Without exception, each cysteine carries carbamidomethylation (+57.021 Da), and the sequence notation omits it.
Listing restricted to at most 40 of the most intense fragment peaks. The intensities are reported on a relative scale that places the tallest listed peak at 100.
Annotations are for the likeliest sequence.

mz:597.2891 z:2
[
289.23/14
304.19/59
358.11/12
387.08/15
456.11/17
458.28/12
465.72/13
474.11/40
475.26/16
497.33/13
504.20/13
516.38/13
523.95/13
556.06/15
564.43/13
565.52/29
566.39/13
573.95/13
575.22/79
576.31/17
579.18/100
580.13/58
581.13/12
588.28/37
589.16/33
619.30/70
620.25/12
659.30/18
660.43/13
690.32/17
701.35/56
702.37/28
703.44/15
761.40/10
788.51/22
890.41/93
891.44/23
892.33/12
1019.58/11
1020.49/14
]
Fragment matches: 575.22 -> y(5); 890.41 -> y(8) +AED; 523.95 -> y(9)^2 +R; 619.30 -> b(5); 761.40 -> b(7) +AA; 1019.58 -> b(9) +EE; 358.11 -> b(3)-NH3; 304.19 -> y(2) or b(2); 504.20 -> y(4) or b(4); 690.32 -> y(6) or b(6); 588.28 -> prec-H2O^2; 576.31 -> y(5) M+1; 620.25 -> b(5) M+1; 891.44 -> y(8) M+1
Candidate: FRAEDAAEER
How sure: almost certain, 99%
Mods: none
Theoretical neutral mass: 1192.5473 Da
Precursor error: +13.7 ppm
Share of listed intensity explained: 43%
Cleavages seen: 5 of 9
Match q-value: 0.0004
Measured neutral mass: 1192.564 Da

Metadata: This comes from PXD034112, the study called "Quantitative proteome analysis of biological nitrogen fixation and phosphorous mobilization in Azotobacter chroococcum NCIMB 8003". Sample conditions: organism: Azotobacter chroococcum; strain: NCIMB 8003; material: cells. The proteins underwent trypsin digestion. Run on Orbitrap Fusion, fragmented with CID. Expect fragment mass errors of up to 0.5 m/z.